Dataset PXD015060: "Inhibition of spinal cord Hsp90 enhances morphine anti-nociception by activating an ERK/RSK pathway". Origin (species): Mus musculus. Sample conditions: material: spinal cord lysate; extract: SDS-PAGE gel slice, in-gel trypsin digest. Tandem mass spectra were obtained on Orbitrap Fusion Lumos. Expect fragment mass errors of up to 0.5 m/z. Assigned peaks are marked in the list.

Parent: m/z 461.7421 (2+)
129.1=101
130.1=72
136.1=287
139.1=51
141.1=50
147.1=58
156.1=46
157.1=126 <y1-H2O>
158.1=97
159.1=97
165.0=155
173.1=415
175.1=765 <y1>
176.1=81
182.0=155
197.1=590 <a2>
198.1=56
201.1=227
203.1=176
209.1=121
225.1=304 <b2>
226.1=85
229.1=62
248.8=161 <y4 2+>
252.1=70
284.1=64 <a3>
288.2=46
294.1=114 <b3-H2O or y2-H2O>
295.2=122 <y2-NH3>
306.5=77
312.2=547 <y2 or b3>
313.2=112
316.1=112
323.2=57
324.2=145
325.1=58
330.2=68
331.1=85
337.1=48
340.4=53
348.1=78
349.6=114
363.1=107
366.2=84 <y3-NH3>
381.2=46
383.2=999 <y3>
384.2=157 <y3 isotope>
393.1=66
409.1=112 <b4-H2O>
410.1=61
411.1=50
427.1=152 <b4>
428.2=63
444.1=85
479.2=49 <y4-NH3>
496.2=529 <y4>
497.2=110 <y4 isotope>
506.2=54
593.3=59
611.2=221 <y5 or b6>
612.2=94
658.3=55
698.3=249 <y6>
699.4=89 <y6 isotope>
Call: (-18.01)-ELSDIAHR
Est. probability: 99%
Elemental formula: C39H63N13O13
Precursor mass error: +3.1 ppm
Intensity explained: 57%
Cleavages seen: 4 of 7
Taxon: Mus musculus
Measured neutral mass: 921.470 Da
Residues whose order the peaks leave open: E1-L2, S3-D4, A6-H7